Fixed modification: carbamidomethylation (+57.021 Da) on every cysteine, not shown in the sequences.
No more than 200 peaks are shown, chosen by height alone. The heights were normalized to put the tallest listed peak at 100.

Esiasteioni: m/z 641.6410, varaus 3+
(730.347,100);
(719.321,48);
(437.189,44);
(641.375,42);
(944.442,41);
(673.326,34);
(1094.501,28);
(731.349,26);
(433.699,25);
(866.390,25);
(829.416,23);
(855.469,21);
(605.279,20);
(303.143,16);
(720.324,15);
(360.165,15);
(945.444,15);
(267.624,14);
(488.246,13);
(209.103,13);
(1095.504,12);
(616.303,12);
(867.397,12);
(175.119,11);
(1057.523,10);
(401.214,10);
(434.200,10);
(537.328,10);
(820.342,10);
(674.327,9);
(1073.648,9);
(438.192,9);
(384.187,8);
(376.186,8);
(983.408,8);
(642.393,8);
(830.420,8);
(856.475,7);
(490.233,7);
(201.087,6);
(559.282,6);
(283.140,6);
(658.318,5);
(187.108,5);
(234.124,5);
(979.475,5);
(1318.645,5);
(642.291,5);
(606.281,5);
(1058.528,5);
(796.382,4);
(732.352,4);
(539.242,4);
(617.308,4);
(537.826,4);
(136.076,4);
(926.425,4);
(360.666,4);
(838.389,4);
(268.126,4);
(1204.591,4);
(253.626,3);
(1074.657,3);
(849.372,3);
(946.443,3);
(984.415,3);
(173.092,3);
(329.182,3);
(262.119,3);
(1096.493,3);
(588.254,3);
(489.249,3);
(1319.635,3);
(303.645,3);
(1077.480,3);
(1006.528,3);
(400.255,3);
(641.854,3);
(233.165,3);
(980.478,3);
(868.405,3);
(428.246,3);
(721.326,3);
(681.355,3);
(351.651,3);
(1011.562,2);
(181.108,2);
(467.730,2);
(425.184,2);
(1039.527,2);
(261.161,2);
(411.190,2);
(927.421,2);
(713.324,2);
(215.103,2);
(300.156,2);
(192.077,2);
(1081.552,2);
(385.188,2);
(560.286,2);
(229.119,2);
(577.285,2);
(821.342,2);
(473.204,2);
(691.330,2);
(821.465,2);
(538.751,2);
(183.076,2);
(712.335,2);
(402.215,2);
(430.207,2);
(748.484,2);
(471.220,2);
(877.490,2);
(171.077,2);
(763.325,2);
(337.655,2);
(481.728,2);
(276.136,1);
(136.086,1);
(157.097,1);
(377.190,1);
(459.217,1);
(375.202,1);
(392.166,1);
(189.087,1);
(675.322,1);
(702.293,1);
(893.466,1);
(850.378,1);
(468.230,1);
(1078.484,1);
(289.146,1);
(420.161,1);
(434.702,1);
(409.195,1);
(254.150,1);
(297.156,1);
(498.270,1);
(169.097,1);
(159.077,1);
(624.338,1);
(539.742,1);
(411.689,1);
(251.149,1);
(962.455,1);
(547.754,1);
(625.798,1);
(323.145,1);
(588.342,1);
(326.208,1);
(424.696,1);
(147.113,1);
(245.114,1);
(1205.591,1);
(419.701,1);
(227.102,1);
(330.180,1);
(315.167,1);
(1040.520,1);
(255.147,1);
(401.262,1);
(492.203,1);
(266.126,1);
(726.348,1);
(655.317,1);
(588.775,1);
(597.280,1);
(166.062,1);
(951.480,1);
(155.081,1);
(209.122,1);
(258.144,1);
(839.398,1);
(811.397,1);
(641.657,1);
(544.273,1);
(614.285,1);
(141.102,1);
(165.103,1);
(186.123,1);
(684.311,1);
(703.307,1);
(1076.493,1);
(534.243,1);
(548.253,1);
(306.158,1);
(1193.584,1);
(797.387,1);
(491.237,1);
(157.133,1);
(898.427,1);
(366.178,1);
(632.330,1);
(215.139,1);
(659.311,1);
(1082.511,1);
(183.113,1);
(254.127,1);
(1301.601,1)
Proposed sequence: HAGGNPANFLDVGGGASPER
Confidence: firm
Other contenders: none
Calculated monoisotopic mass: 1921.9031 Da
Error: -1.0 ppm
Intensity explained: 76%
Backbone bonds with an ion: 17 of 19
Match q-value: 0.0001
Precursor neutral mass: 1921.901 Da
Stretches of unproven order: H1-A2, P18-E19
Peak identities:
730.347 → y8
719.321 → b8
437.189 → b5
944.442 → y10
673.326 → y7
1094.501 → b11
731.349 → y8 iso1
433.699 → b9(2+)
866.390 → b9
829.416 → y9
605.279 → b7
303.143 → b7(2+)
720.324 → b8 iso1
360.165 → b8(2+)
945.444 → y10 iso1
267.624 → b6(2+)
488.246 → y4
209.103 → b2
1095.504 → b11 iso1
616.303 → y6
867.397 → b9 iso1
175.119 → y1
1057.523 → y11
401.214 → y3
434.200 → b9(2+) iso1
674.327 → y7 iso1
438.192 → b5 iso1
384.187 → y3-17
376.186 → FLD internal
830.420 → y9 iso1
559.282 → y5
283.140 → NPA internal
658.318 → PANFLD internal
187.108 → DV-28 internal
234.124 → NF-28 internal
979.475 → b10
1318.645 → y13
606.281 → b7 iso1
1058.528 → y11 iso1
732.352 → y8 iso2
539.242 → b11-17(2+)
617.308 → y6 iso1
926.425 → y10-18
360.666 → b8(2+) iso1
838.389 → a9
268.126 → b6(2+) iso1
1204.591 → y12
849.372 → b9-17
946.443 → y10 iso2
262.119 → NF internal
588.254 → b7-17
489.249 → y4 iso1
303.645 → b7(2+) iso1
1077.480 → b11-17
233.165 → FL-28 internal
980.478 → b10 iso1
868.405 → b9 iso2
721.326 → b8 iso2
351.651 → b8-17(2+)
181.108 → a2
425.184 → b9-17(2+)
261.161 → FL internal
927.421 → y10-18 iso1
713.324 → y8-17
215.103 → DV internal
385.188 → y3-17 iso1
560.286 → y5 iso1
229.119 → LD internal
577.285 → a7
691.330 → a8
538.751 → b11-18(2+)
712.335 → y8-18
402.215 → y3 iso1
430.207 → PANF internal
471.220 → y4-17
481.728 → b10-17(2+)
157.097 → VG internal
377.190 → FLD internal iso1
375.202 → NFL internal
702.293 → b8-17
850.378 → b9-17 iso1
1078.484 → b11-17 iso1
420.161 → b5-17
434.702 → b9(2+) iso2
409.195 → a5
169.097 → PA internal
159.077 → AS internal
539.742 → b11-17(2+) iso1
962.455 → b10-17
547.754 → b11(2+)
625.798 → b13(2+)
323.145 → b4
424.696 → b9-18(2+)
1205.591 → y12 iso1
227.102 → PE internal
266.126 → b3
655.317 → y7-18
588.775 → b12-17(2+)
951.480 → a10
839.398 → a9 iso1
141.102 → PA-28 internal
1076.493 → b11-18
534.243 → b6
548.253 → b11(2+) iso1
1301.601 → y13-17

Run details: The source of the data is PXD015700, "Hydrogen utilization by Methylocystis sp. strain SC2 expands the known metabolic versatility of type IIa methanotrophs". The biological source of the sample is Methylocystis hydrogenophila. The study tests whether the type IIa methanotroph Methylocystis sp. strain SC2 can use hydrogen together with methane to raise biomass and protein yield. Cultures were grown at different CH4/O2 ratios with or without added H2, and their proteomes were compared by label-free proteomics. Sample details: strain: SC2; material: cells. Digestion protease: trypsin. The mass spectrometer used for acquisition was Q Exactive.